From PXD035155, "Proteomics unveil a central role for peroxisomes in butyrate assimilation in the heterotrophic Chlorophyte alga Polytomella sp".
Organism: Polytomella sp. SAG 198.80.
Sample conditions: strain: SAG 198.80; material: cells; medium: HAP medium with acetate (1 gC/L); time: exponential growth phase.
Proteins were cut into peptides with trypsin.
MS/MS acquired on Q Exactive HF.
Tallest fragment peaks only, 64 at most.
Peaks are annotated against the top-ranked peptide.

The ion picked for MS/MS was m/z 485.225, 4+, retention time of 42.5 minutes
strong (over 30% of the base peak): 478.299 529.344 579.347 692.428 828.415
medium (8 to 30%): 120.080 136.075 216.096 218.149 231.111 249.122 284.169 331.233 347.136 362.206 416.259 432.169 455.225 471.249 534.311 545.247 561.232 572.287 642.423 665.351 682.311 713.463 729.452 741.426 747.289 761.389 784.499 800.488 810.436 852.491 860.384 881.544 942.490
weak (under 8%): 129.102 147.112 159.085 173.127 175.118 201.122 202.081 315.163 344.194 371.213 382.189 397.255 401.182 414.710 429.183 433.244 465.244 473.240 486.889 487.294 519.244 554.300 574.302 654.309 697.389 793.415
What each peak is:
- y1-H2O+, 129.102
- imm. Y, 136.075
- y1+, 147.112
- b2+, 216.096
- y2+, 284.169
- b3+, 347.136
- int(MHL), 382.189
- y3+, 397.255
- y6++, 414.710
- int(YMH), 432.169
- y7++, 471.249
- int(MHLH), 519.244
- y4+, 534.311
- int(IYMH), 545.247
- b5+, 561.232
- y9++, 572.287
- y5+, 665.351
- y6+, 828.415
Interpretation: TNMVDYASDIYMHLHK (99%)
Modified residues: none | Formula: C85H128N22O26S2 | Monoisotopic mass: 1936.8812 Da | Matched intensity: 27% | Protein match: Eukaryotic translation initiation factor 3 subunit E N-terminal domain-containing protein (PPAR00522_LOCUS4385, A0A7S0YBW3) | Order not fixed by the main ion series: T1-N2, V4-D5, Y6-A7, S8-D9
Probable co-eluting peptide: SNIVGTPAALLLQR [z=3] - y1+ 175.118, b2+ 202.081, b3+ 315.163, y3+ 416.259, y4+ 529.344, y5+ 642.423, y6+ 713.463, y7+ 784.499